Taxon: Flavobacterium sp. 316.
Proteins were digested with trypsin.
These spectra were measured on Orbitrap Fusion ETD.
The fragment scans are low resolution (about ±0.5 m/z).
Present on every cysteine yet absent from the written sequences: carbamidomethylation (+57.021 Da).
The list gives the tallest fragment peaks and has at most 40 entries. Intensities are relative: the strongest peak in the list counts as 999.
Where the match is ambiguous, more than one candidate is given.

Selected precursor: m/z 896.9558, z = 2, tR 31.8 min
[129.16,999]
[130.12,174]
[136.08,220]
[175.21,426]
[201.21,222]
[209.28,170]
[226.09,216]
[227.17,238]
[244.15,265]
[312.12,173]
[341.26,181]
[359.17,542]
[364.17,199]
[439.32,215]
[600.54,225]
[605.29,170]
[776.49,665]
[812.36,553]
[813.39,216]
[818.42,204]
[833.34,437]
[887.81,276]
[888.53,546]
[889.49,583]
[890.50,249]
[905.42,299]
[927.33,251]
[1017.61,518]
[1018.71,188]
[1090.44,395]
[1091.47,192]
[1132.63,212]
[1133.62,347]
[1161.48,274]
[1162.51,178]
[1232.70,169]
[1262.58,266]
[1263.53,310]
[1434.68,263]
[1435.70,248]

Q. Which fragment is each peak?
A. y1 +R = 175.21, y5 = 605.29, y7 +NV = 818.42, y8 +A = 889.49, y9 +K = 1017.61, y10 +D = 1132.63, y14²⁺ = 833.34, b6 = 776.49, y2-H2O = 244.15, prec-H2O²⁺ = 887.81, y8 M+1 = 890.50, y9 M+1 = 1018.71

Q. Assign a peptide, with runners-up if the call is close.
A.
- KLCCVDKANVLETSR (0.99)